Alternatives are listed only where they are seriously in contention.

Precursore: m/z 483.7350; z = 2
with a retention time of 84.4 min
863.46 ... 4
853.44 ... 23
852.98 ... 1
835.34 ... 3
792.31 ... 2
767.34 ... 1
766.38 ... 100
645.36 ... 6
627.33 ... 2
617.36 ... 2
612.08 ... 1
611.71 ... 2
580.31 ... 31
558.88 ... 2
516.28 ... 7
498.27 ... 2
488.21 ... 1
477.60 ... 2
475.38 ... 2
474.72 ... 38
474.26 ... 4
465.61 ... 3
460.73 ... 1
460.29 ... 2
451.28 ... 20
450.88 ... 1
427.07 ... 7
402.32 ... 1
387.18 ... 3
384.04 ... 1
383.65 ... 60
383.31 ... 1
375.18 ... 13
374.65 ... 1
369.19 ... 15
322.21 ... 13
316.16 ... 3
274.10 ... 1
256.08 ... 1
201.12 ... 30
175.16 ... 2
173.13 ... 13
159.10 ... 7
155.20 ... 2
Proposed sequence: LSWEEFR
How sure: firm, 99%
Modified residues: none; Monoisotopic mass: 965.4607 Da; Error: -5.4 ppm; Explained intensity: 87%; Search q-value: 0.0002; Neutral mass: 965.455 Da; Order not fixed by the main ion series: none
Fragment assignments:
m/z 766.38: y5
m/z 383.65: y5²⁺
m/z 474.72: p-H2O²⁺
m/z 580.31: y4
m/z 201.12: b2
m/z 853.44: y6
m/z 451.28: y3
m/z 369.19: b3-H2O
m/z 173.13: a2
m/z 322.21: y2
m/z 159.10: Imm-W
m/z 516.28: b4
m/z 645.36: b5
m/z 387.18: b3
m/z 835.34: y6-H2O
m/z 175.16: y1
m/z 627.33: b5-H2O
m/z 498.27: b4-H2O
m/z 792.31: b6
m/z 767.34: y5 iso1

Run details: The sample material stems from Prymnesium parvum. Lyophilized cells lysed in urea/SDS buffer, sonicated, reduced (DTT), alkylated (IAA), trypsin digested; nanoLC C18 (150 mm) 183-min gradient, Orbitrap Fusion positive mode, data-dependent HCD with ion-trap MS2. Sample conditions: strain: 12B1; material: lyophilized cell pellet; extract: tryptic peptides (urea/SDS lysate). Protein digestion was performed with trypsin. Fragmentation by CID; spectra measured on Orbitrap Fusion. Fragment tolerance: 0.5 m/z.